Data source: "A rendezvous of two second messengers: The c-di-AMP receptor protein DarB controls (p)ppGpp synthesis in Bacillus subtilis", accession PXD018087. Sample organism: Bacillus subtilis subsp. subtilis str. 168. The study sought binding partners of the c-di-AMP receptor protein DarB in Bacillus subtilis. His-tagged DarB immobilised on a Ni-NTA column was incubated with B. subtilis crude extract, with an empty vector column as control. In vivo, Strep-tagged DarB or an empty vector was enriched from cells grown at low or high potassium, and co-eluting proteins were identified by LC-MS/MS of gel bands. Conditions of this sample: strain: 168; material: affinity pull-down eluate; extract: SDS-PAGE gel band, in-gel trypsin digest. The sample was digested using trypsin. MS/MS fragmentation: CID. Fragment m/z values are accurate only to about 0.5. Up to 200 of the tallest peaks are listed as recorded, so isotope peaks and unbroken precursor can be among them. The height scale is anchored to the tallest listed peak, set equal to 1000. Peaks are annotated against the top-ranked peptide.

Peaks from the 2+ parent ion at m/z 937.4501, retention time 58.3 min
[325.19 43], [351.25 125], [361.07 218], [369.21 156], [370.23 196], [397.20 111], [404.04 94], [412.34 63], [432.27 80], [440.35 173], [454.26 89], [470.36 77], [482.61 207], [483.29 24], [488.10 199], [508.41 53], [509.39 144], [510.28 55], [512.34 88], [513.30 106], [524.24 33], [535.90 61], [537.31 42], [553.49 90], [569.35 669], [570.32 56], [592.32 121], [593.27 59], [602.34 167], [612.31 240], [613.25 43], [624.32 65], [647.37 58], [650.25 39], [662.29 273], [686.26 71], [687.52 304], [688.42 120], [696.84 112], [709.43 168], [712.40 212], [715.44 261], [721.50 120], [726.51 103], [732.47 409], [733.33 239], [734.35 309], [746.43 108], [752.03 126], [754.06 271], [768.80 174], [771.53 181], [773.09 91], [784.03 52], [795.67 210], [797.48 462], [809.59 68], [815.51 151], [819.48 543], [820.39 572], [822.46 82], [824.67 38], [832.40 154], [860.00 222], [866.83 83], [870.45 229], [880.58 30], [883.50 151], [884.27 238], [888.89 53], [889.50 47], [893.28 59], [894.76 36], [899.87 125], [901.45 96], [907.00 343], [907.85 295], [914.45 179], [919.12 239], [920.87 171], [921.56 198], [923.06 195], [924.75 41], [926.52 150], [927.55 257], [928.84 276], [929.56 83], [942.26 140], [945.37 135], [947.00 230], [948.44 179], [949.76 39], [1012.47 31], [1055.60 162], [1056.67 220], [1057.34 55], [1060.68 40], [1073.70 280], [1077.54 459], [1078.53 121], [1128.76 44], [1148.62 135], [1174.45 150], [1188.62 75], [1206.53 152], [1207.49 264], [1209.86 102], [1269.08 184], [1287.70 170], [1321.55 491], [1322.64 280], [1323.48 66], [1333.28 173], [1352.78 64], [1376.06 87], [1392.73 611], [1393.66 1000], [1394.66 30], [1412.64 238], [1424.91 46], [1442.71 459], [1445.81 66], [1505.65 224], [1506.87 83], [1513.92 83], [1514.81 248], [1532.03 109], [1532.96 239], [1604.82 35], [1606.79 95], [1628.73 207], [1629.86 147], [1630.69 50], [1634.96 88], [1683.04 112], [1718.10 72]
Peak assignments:
  432.27 y4
  569.35 y5
  732.47 y6
  819.48 y7
  948.44 y8
  1077.54 y9
  1206.53 y10
  1321.55 y11
  1392.73 y12
  696.84 y12++
  1505.65 y13
  1604.82 y14
  369.21 b4
  553.49 b6
  797.48 b8
  926.52 b9
  1055.60 b10
  1442.71 b13
  1513.92 b14
  1628.73 b15
  1188.62 y10-H2O
  351.25 b4-H2O
  1287.70 b12-H2O
  570.32 y5 iso1
  733.33 y6 iso1
  1078.53 y9 iso1
  1322.64 y11 iso1
  1629.86 b15 iso1
Top hit: GVIVLADEEESYHADAR (99%)
Precursor error: +0.1 ppm; Intensity explained: 31%; Protein match: Surfactin synthase subunit 1 (srfAA, P27206); Taxon: Bacillus subtilis; Observed mass: 1872.886 Da